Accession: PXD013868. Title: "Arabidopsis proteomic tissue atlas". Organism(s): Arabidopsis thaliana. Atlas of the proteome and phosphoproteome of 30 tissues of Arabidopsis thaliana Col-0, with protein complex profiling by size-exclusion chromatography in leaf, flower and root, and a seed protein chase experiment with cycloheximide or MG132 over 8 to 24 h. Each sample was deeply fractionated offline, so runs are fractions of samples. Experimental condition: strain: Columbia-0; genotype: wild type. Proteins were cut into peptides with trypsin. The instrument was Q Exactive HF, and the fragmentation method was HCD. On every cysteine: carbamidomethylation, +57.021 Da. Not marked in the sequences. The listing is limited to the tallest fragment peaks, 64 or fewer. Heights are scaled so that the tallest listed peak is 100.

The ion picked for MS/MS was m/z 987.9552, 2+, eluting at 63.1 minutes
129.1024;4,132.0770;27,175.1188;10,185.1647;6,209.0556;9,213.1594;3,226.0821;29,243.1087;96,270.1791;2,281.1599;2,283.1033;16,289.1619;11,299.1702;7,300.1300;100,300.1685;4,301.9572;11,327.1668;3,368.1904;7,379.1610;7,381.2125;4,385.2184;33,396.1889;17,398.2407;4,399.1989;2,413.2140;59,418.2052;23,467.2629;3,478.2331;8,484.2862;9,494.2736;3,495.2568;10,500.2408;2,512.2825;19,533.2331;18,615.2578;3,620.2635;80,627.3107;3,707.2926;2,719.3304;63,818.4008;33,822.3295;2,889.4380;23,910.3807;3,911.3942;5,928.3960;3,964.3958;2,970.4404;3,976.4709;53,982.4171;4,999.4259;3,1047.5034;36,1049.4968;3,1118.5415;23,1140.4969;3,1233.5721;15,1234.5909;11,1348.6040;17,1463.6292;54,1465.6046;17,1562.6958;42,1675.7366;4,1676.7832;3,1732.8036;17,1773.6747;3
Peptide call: NQGLVDDDAASAVVSDENR
Chance of being right: 99%
Monoisotopic mass: 1973.8926 Da | Precursor error: +1.6 ppm | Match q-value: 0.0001 | Observed mass: 1973.896 Da | Order not fixed by the main ion series: N1-Q2
Peak assignments: 175.1188 -> y1, 185.1647 -> internal LV-CO, 213.1594 -> internal LV, 226.0821 -> b2-NH3, 243.1087 -> b2, 270.1791 -> internal GLV, 283.1033 -> b3-NH3, 289.1619 -> y2, 299.1702 -> internal QGL, 300.1300 -> b3, 385.2184 -> a4, 396.1889 -> b4-NH3, 398.2407 -> internal QGLV, 413.2140 -> b4, 418.2052 -> y3, 484.2862 -> a5, 494.2736 -> b5-H2O, 495.2568 -> b5-NH3, 512.2825 -> b5, 533.2331 -> y4, 620.2635 -> y5, 627.3107 -> b6, 719.3304 -> y6, 818.4008 -> y7, 889.4380 -> y8, 928.3960 -> b9, 976.4709 -> y9, 982.4171 -> b10-NH3, 1047.5034 -> y10, 1118.5415 -> y11, 1233.5721 -> y12, 1348.6040 -> y13, 1463.6292 -> y14, 1562.6958 -> y15, 1732.8036 -> y17